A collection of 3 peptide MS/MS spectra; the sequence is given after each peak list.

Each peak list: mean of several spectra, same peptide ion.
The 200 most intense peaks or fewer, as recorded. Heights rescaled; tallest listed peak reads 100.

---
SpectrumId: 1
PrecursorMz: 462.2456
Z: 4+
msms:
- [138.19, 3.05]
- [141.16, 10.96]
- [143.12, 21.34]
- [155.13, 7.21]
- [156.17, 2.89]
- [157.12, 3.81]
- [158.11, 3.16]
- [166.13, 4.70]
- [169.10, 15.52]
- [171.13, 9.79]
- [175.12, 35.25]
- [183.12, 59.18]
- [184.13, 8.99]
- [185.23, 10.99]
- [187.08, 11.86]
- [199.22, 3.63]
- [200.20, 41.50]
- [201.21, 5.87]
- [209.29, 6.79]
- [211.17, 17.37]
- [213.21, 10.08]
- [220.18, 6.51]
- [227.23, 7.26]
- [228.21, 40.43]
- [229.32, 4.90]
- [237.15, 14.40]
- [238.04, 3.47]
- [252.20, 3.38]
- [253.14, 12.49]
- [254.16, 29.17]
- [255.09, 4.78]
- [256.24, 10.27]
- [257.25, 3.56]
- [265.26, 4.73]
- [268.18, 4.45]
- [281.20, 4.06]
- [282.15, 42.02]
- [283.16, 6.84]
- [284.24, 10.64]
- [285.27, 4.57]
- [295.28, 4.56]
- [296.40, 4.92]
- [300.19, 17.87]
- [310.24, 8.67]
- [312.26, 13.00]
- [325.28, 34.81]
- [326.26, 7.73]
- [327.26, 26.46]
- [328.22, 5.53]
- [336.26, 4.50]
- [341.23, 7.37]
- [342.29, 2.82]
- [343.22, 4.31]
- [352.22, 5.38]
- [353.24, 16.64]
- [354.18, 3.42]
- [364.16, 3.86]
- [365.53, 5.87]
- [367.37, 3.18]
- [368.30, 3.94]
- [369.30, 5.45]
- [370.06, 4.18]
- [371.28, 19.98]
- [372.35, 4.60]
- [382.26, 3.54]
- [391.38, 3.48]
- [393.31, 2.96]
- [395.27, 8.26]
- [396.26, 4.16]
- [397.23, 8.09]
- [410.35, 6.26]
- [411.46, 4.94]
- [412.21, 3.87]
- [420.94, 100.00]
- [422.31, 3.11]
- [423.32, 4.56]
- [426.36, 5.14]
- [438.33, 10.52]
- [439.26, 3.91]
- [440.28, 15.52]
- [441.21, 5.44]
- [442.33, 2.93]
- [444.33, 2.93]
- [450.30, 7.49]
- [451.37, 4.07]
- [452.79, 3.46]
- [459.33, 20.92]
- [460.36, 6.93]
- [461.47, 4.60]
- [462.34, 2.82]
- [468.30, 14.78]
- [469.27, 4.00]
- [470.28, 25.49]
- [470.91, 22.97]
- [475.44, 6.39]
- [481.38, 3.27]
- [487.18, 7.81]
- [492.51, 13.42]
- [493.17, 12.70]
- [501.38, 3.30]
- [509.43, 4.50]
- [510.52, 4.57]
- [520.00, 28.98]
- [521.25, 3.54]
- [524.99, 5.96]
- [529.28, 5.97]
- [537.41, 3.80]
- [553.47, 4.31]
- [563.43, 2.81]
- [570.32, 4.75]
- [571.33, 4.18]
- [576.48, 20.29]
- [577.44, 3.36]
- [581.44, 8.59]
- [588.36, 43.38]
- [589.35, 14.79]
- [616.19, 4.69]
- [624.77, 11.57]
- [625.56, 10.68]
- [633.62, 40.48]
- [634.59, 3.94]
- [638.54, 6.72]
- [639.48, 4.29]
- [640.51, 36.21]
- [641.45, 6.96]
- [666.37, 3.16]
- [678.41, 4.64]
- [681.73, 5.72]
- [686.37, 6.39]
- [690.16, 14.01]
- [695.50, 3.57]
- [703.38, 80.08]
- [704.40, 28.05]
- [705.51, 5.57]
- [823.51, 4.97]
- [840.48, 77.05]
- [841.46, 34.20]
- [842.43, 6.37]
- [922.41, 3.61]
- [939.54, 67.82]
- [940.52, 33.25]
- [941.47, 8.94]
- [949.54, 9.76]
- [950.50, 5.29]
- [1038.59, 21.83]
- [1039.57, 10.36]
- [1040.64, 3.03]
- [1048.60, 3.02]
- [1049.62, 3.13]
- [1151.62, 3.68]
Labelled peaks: b2-H2O at 169.10; y1 at 175.12; b2 at 187.08; b3 at 300.19; y2 at 312.26; b4-H2O at 353.24; b4-H2O isotope at 354.18; b4 at 371.28; b4 isotope at 372.35; y6++ at 420.94; a5 at 440.28; b5-H2O at 450.30; y3 at 459.33; y3 isotope at 460.36; b5 at 468.30; b5 isotope at 469.27; y7++ at 470.28; y8++ at 520.00; y4-H2O at 570.32; y9++ at 576.48; b6 at 581.44; y4 at 588.36; y4 isotope at 589.35; y10++ at 633.62; b7-NH3 at 678.41; y11++ at 690.16; b7 at 695.50; y5 at 703.38; y5 isotope at 704.40; y6 at 840.48; y6 isotope at 841.46; y7 at 939.54; y7 isotope at 940.52; y8 at 1038.59; y8 isotope at 1039.57; y9 at 1151.62
Peptide candidates: {"EGLAPINLVVHDEFHR": "99%"}
Modifications: none | Intensity explained: 48% | Bond coverage: 14 of 15

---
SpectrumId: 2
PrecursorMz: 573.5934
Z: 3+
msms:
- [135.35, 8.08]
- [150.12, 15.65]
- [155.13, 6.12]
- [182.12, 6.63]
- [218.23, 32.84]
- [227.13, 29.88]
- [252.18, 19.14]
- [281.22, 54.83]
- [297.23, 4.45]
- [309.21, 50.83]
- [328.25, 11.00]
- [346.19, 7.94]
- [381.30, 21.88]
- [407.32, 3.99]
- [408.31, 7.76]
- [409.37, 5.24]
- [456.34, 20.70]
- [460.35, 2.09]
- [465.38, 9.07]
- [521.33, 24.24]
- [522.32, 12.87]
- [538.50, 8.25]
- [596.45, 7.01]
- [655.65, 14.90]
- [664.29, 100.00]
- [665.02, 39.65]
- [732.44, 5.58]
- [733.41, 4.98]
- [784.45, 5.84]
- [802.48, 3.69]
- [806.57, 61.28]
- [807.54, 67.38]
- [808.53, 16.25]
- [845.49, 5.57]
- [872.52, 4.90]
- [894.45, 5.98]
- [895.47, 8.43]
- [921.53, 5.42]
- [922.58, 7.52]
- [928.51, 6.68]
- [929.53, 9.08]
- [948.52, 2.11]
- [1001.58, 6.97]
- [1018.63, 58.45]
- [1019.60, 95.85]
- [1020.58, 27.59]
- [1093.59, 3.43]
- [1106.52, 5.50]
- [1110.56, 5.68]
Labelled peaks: y2 at 218.23; b2-H2O at 227.13; y3 at 381.30; y4-NH3 at 465.38; y13-H2O++ at 655.65; y13++ at 664.29; y7 at 807.54; y7 isotope at 808.53; b9-H2O at 894.45; y8 at 922.58; y9-H2O at 1001.58; y9 at 1019.60; y9 isotope at 1020.58; b11-H2O at 1106.52
Peptide candidates: {"EDFGGGHPDPN[Deamidated]LTYAK": "90%"}
Modifications: deamidation on N11 | Intensity explained: 47% | Bond coverage: 6 of 15

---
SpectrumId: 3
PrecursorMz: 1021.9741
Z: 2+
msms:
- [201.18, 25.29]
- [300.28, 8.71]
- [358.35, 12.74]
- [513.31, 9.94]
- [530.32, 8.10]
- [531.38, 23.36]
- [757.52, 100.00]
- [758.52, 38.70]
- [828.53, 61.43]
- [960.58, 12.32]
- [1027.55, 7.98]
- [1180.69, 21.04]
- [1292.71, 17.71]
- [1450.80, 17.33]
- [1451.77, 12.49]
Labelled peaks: y5-H2O at 513.31; y5 at 531.38; y7 at 757.52; y7 isotope at 758.52; y8 at 828.53; y12 at 1292.71; y14 at 1450.80; y14 isotope at 1451.77
Peptide candidates: {"DM[Oxidation]TGATGTLGYMAPEVLDGK": "90%"}
Modifications: oxidation on M2 | Intensity explained: 74% | Bond coverage: 5 of 19

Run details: Source organism: Zea mays. MS2 fragmentation method: HCD. Fragments were measured at unit resolution, so match them within 0.5 m/z.